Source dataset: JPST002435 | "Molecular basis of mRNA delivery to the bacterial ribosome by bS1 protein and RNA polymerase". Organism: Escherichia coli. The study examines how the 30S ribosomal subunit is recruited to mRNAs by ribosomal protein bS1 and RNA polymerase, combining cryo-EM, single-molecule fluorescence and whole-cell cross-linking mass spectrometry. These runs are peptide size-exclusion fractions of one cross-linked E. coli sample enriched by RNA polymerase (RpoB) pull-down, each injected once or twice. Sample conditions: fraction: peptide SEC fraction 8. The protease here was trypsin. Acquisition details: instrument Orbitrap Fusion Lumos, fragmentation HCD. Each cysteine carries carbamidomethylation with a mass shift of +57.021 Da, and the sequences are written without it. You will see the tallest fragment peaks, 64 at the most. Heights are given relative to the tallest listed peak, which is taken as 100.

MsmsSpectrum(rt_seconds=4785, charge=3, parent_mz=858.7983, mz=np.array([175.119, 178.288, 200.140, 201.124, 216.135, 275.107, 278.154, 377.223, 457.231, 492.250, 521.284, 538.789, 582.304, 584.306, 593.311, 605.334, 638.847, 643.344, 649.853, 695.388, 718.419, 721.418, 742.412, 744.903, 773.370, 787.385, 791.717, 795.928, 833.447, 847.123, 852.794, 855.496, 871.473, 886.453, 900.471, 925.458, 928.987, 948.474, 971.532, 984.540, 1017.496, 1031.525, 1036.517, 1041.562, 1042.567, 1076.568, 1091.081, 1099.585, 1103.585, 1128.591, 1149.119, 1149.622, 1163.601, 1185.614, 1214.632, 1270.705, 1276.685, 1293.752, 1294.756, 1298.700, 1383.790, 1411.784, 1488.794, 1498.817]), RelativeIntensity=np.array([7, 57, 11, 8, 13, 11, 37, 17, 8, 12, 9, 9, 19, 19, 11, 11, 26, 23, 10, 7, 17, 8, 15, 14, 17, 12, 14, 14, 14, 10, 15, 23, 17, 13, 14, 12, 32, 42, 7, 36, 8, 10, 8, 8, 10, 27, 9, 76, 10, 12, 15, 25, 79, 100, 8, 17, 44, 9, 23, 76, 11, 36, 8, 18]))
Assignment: SLLRE[Methyl]EIEGSGILSKDDIIDVMK
Estimated confidence: 35%
Runners-up: SLLREE[Methyl]IEGSGILSKDDIIDVMK (35%); SLLR[Methyl]EEIEGSGILSKDDIIDVMK (20%)
Protein match: DNA-directed RNA polymerase subunit beta (rpoB, P0A8V4); Residues: 408-430; Taxon: Escherichia coli; Measured neutral mass: 2573.373 Da
Ion assignments, assuming the first: b11 (1185.61); y10 (1163.60); b20²⁺ (1099.59); b12 (1298.70); y11 (1276.69); y8 (948.47); y2 (278.15); b8 (984.54); b13 (1411.78); b17²⁺ (928.99); y9 (1076.57); y11²⁺ (638.85); b21²⁺ M+1 (1149.62); b7 (855.50); y10²⁺ (582.30); b11-H2O²⁺ (584.31); b14 (1498.82); y6 (718.42); a12 (1270.71); b16²⁺ (871.47); y3 (377.22); b21²⁺ (1149.12); parent-H2O³⁺ (852.79); b6 (742.41); y7 (833.45); y15²⁺ (795.93); int SK (216.14); y4 (492.25); b10 (1128.59); b11²⁺ (593.31); a13 (1383.79); y5 (605.33); b12²⁺ (649.85); b9 M+1 (1042.57); b9²⁺ (521.28); b20-NH3²⁺ (1091.08); y9²⁺ (538.79); b9 (1041.56); b2 (201.12); b22²⁺ (1214.63); int DDII (457.23); y12²⁺ (695.39)